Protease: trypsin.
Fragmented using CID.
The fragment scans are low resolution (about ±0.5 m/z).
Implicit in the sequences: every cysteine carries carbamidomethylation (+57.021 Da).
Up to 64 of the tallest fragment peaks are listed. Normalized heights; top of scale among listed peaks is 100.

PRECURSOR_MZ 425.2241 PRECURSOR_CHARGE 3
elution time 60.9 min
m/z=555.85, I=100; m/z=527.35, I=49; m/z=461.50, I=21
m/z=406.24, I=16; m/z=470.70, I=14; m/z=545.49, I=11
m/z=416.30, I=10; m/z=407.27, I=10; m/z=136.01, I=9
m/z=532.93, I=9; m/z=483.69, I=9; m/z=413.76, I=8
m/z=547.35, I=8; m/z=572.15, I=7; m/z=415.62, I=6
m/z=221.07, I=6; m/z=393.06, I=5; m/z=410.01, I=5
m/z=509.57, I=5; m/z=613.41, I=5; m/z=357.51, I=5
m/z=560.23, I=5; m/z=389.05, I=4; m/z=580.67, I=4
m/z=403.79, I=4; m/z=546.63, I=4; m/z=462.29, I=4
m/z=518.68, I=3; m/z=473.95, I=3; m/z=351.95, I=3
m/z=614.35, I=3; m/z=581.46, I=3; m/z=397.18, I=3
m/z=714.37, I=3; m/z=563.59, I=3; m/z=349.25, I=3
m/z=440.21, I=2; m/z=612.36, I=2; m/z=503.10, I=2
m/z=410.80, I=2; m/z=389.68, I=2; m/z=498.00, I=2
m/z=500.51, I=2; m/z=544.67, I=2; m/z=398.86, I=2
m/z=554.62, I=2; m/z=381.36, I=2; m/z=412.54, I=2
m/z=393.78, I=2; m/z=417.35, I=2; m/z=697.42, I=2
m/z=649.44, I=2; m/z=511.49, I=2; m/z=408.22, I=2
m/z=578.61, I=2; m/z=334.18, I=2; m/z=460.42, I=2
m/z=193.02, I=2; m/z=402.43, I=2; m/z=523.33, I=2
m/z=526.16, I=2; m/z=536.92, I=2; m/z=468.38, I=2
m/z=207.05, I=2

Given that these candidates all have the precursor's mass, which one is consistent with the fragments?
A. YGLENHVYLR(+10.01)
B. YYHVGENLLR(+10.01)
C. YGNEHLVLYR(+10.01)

A, YGLENHVYLR(+10.01).

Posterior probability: 99%
Identified fragments:
y9++ 555.85
y8++ 527.35
y3+ 461.50
y6++ 406.24
y7++ 470.70
b9++ 545.49
Imm-Y 136.01
b2+ 221.07
b6+ 714.37